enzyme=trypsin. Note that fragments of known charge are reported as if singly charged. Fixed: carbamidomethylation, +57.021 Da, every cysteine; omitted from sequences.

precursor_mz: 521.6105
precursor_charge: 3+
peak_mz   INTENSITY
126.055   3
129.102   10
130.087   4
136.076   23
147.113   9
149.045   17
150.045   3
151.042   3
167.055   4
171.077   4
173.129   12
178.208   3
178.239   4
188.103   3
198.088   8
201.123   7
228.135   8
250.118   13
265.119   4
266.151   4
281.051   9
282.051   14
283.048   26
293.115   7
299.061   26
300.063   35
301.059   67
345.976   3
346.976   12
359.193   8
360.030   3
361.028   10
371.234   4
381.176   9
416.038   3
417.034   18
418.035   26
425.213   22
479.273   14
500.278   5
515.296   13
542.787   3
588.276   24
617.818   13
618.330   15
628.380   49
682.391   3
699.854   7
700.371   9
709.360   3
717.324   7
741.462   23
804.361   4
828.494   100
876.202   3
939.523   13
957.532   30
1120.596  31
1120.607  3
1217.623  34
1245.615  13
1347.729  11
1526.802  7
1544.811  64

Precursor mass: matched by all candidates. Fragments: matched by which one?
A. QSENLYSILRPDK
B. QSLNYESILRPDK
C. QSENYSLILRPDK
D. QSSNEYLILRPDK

B
Ion types: b and y; matched: 8 for A, 12 for B, 7 for C and 7 for D.

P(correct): 0.99
Fragment ions:
  129.102 y1-H2O
  130.087 y1-NH3
  136.076 Y immonium
  147.113 y1
  173.129 int(SL-CO)
  188.103 a2
  198.088 b2-H2O
  201.123 int(SL)
  228.135 int(LN)
  265.119 int(YE-CO)
  293.115 int(YE)
  359.193 y3
  371.234 y6++
  425.213 b4-H2O
  479.273 y8++
  515.296 y4
  588.276 b5-H2O
  617.818 y10++
  628.380 y5
  699.854 b12-H2O++
  717.324 b6-H2O
  741.462 y6
  804.361 b7-H2O
  828.494 y7
  939.523 y8-H2O
  957.532 y8
  1120.596 y9
  1217.623 y10-NH3
  1347.729 y11